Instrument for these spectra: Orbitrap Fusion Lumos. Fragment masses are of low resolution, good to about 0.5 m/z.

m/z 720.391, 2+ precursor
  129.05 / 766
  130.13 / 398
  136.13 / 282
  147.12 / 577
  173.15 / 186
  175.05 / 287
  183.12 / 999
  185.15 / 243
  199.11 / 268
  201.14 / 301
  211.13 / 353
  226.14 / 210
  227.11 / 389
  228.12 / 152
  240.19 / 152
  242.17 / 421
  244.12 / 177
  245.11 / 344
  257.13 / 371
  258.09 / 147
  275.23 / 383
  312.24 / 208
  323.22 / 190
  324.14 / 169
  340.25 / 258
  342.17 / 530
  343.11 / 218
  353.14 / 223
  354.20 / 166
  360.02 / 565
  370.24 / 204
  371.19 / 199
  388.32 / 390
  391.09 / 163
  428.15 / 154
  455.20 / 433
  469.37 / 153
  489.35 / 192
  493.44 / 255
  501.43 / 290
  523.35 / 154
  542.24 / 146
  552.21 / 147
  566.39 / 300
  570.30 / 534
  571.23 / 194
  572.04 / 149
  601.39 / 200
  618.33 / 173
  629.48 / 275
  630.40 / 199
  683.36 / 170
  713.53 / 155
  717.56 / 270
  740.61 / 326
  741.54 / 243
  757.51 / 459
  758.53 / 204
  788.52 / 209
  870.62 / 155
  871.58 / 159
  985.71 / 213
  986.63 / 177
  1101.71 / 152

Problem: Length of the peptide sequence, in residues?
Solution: 12 residues in total.

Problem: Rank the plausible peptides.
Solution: [Ammonia-loss]-QVEDDIQQLLKK
Match probability: 99%

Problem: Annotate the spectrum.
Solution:
147.12	y1+ +K
275.23	y2+ +K
388.32	y3+ +L
501.43	y4+ +L
629.48	y5+ +Q
757.51	y6+ +Q
870.62	y7+ +I
985.71	y8+ +D
493.44	y8++
211.13	b2+ +[Ammonia-loss]-QV
340.25	b3+ +E
455.20	b4+ +D
570.30	b5+ +D
683.36	b6+ +I
129.05	y1-H2O+
257.13	y2-H2O+
323.22	b3-NH3+
552.21	b5-H2O+
183.12	a2+
312.24	a3+
542.24	a5+
571.23	b5+ isotope
758.53	y6+ isotope